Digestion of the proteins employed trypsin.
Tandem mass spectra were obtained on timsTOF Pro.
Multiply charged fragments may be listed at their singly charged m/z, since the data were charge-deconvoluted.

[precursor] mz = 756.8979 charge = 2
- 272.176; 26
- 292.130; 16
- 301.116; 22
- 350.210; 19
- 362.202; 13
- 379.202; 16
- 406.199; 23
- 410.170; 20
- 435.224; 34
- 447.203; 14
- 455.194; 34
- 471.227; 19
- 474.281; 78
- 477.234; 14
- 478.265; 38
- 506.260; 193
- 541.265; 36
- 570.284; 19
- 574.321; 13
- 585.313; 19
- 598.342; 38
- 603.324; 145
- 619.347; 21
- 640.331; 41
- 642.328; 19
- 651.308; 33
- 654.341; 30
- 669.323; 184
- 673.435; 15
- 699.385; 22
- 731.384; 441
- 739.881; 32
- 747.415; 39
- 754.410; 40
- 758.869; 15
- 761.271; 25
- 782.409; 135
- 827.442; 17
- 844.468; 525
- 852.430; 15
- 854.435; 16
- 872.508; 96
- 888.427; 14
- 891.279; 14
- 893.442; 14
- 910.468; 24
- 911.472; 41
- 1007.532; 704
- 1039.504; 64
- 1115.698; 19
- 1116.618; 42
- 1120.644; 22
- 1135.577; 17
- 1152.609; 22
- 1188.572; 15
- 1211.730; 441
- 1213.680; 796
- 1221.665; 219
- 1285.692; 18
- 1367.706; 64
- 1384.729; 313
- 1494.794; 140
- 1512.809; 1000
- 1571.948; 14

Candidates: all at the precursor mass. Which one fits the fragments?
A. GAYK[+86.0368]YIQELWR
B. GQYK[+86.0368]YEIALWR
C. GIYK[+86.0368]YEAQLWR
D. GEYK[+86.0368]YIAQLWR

Which one? A, GAYK[+86.0368]YIQELWR.

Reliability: 90%
Peak labels:
ion	m/z
y3	474.28
y4	603.32
y5	731.38
y6	844.47
y7	1007.53
y8	1221.67
y9	1384.73
b3	292.13
b4	506.26
b5	669.32
b6	782.41
b7	910.47
b8	1039.50
y4-H2O	585.31
y6-NH3	827.44
y9-NH3	1367.71
b5-H2O	651.31
b7-NH3	893.44
b9-NH3	1135.58
a4	478.27
a6	754.41
YK[+86.0368]Y internal	541.27
K[+86.0368]YIQ internal	619.35